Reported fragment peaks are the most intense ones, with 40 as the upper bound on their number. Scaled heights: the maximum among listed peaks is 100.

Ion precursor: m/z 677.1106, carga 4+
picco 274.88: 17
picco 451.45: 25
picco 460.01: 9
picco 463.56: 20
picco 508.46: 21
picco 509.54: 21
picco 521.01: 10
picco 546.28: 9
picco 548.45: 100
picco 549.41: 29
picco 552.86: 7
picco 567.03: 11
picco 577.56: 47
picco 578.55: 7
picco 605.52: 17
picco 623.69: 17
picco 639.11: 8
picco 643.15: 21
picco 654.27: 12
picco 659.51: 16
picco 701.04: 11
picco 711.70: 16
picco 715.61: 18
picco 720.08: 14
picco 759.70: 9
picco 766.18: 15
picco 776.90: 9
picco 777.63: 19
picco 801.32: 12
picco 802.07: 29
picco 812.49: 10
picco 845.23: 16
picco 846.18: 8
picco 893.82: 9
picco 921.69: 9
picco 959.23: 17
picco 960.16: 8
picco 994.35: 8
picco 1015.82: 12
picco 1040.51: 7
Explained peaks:
274.88 y2(2+)
451.45 y1
548.45 y2
549.41 y2 iso1
552.86 y7(2+)
577.56 b8(2+)
643.15 b9(2+)
654.27 y9(2+)
711.70 y10(2+)
766.18 b11(2+)
776.90 y11(2+)
801.32 b12(2+)
812.49 b5
845.23 b13(2+)
959.23 b15(2+)
1015.82 b16(2+)
1040.51 b7
First choice: (+304.21)-MFTAGIDLMDMASDILQPK(+304.21) - 0.99
Modifications: a TMTpro tag on the N-terminus and a TMTpro tag on K19
Molecular formula: C107[13C]14H199N23[15N]4O35S3
Theoretical neutral mass: 2704.4135 Da
Precursor error: -0.1 ppm
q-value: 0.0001
Protein match: Delta(3,5)-Delta(2,4)-dienoyl-CoA isomerase, mitochondrial (ECH1, Q13011)
Protein's organism: Homo sapiens
Neutral mass: 2704.413 Da

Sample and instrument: The sample under study is from Homo sapiens. HEK293T cells were subjected to Torin1 treatment or withdrawal of single amino acids, and newly synthesized proteins were labelled with azidohomoalanine, enriched on streptavidin and quantified by TMTpro 16plex. Recorded for this sample: strain: HEK293T; material: cultured cells; extract: AHA-labelled newly synthesized proteins, streptavidin enrichment. Cleavage enzyme: trypsin. The fragmentation method was CID, and the measurements were made on Orbitrap Fusion Lumos. The fragment scans are low resolution (about ±0.5 m/z).